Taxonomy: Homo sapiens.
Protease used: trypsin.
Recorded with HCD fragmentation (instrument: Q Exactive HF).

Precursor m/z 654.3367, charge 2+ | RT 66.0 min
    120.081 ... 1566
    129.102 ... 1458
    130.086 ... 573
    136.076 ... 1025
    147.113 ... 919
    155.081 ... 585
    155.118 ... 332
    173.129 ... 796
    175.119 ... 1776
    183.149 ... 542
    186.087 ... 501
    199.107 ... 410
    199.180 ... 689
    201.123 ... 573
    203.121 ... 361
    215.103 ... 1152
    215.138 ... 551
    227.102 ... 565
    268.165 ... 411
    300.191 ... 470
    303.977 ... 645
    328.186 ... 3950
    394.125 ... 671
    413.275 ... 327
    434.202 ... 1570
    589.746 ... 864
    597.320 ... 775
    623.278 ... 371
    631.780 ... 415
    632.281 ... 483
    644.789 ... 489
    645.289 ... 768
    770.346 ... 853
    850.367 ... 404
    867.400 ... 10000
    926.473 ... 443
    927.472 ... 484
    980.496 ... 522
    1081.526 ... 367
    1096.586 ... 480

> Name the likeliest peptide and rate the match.
VDIIPGFEFDR - 98%

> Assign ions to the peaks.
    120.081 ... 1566 Imm-F
    129.102 ... 1458 ?
    130.086 ... 573 ?
    136.076 ... 1025 ?
    147.113 ... 919 ?
    155.081 ... 585 internal-PG
    155.118 ... 332 ?
    173.129 ... 796 ?
    175.119 ... 1776 y1
    183.149 ... 542 ?
    186.087 ... 501 ?
    199.107 ... 410 ?
    199.180 ... 689 ?
    201.123 ... 573 ?
    203.121 ... 361 ?
    215.103 ... 1152 b2
    215.138 ... 551 ?
    227.102 ... 565 ?
    268.165 ... 411 internal-IPG
    300.191 ... 470 a3
    303.977 ... 645 ?
    328.186 ... 3950 b3
    394.125 ... 671 ?
    413.275 ... 327 ?
    434.202 ... 1570 y7^2
    589.746 ... 864 ?
    597.320 ... 775 ?
    623.278 ... 371 ?
    631.780 ... 415 ?
    632.281 ... 483 ?
    644.789 ... 489 ?
    645.289 ... 768 ?
    770.346 ... 853 y6
    850.367 ... 404 y7-17
    867.400 ... 10000 y7
    926.473 ... 443 ?
    927.472 ... 484 ?
    980.496 ... 522 ?
    1081.526 ... 367 ?
    1096.586 ... 480 ?

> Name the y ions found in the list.
y1, y6 and y7.

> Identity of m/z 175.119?
m/z 175.119: y1, the last residue (R), charge 1+.

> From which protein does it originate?
Aminopeptidase B (RNPEP, Q9H4A4), residues 471 to 481.